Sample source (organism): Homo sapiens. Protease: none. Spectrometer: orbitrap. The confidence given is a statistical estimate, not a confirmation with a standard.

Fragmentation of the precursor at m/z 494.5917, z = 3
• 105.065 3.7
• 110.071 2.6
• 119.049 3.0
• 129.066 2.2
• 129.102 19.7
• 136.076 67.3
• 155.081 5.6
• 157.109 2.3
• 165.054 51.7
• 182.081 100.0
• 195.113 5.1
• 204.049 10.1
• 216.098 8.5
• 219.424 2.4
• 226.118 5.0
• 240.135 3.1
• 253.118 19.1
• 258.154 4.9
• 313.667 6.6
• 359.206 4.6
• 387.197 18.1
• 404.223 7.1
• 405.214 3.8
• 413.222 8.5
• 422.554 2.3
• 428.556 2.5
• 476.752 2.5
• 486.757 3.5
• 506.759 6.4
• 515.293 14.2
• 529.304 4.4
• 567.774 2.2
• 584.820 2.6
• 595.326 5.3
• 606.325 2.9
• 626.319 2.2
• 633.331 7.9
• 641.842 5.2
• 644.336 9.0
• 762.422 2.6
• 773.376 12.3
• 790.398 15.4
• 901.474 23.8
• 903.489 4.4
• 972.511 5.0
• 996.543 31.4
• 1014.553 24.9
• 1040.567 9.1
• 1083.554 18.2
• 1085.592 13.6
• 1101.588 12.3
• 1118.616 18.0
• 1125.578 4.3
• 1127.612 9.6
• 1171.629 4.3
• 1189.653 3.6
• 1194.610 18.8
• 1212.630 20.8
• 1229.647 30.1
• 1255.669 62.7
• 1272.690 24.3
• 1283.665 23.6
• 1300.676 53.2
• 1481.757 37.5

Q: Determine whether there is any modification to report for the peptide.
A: No modifications to list.

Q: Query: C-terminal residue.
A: Tyrosine, symbol Y.

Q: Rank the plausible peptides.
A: RTEKEEKLSQAY
Reliability: high

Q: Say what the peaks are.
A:
- imm. Y, 136.076
- y(1), 182.081
- int(SQ), 216.098
- y(2), 253.118
- b(2), 258.154
- b(5)-H2O²⁺, 313.667
- a(3), 359.206
- b(3), 387.197
- b(4), 515.293
- b(10)-H2O²⁺, 606.325
- b(5)-H2O, 626.319
- b(11)-H2O²⁺, 641.842
- b(5), 644.336
- b(6), 773.376
- b(7), 901.474
- b(8)-H2O, 996.543
- b(8), 1014.553
- b(9), 1101.588
- b(10)-NH3, 1212.630
- b(10), 1229.647
- a(11), 1272.690
- b(11)-NH3, 1283.665
- b(11), 1300.676
- prec, 1481.757